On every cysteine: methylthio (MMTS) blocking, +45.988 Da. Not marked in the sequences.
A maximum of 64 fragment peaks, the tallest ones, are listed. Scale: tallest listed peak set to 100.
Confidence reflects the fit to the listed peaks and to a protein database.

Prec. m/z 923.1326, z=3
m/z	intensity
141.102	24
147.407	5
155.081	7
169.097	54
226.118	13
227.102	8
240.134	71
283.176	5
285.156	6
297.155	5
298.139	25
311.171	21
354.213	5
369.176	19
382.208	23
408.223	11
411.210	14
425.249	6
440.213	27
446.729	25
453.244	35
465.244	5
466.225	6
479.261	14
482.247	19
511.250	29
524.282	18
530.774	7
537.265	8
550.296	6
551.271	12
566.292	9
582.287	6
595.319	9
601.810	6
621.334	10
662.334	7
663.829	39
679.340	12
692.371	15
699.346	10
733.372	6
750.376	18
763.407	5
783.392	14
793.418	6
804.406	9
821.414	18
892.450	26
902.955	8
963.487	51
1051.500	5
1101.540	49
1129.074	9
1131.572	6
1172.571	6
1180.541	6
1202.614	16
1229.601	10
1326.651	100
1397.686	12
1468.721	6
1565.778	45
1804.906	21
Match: PAEAAAPAAAAAPAAPAAPGAPAEAAKEEEK
Probability: 40%
Runners-up: APEAAAPAAAAAPAAPAAPGAPAEAAKEEEK - 35%
The order of two neighbouring residues is in doubt.
Neutral mass: 2766.376 Da
Peak annotations, assuming the first:
141.102  a2+
155.081  internal-PG
169.097  b2+
226.118  internal-APG
240.134  internal-AAP
285.156  internal-AAAA
297.155  internal-AAPG
298.139  b3+
311.171  internal-AAAP
369.176  b4+
382.208  internal-PAAAA
408.223  internal-PAAPA
440.213  b5+
453.244  internal-PAAAAA
465.244  internal-PAAPGA
479.261  internal-PAAPAA
511.250  b6+
551.271  y10++
662.334  y5+
663.829  y13++
679.340  b8+
699.346  y14++
733.372  y6+
750.376  b9+
783.392  y16++
793.418  a10+
804.406  y7+
821.414  b10+
892.450  b11+
902.955  y19++
963.487  b12+
1101.540  y10+
1129.074  y25++
1131.572  b14+
1172.571  y11+
1202.614  b15+
1229.601  y12+
1326.651  y13+
1397.686  y14+
1468.721  y15+
1565.778  y16+
1804.906  y19+

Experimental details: Organism(s): Marchantia polymorpha. The peptides result from digestion with trypsin. The fragmentation method was HCD, and the measurements were made on Orbitrap Exploris 480.